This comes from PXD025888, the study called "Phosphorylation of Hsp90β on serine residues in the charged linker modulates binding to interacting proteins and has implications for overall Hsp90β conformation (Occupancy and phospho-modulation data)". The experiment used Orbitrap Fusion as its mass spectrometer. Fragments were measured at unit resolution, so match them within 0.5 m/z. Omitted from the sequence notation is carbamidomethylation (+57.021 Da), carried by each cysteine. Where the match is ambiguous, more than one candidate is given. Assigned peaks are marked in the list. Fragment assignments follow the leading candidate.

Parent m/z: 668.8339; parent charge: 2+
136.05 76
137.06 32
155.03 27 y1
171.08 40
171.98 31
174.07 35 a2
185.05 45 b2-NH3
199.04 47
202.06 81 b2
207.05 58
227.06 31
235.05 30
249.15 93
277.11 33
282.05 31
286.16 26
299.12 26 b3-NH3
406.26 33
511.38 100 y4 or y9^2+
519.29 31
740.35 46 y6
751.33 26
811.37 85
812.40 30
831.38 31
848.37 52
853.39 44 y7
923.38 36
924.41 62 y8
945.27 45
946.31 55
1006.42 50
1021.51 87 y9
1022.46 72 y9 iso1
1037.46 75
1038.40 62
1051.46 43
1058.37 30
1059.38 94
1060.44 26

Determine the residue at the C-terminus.
It is lysine (K).

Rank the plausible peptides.
NSNPALNDNLEK(+8.01) (very high, 99%)

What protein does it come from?
Chloride intracellular channel protein 1 (CLIC1, O00299), residues 120 to 131.

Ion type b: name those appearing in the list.
b2.

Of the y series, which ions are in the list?
y1, y6, y7, y8 and y9.

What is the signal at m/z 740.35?
The peak at m/z 740.35 is y6: the last 6 residues (NDNLEK), charge 1+.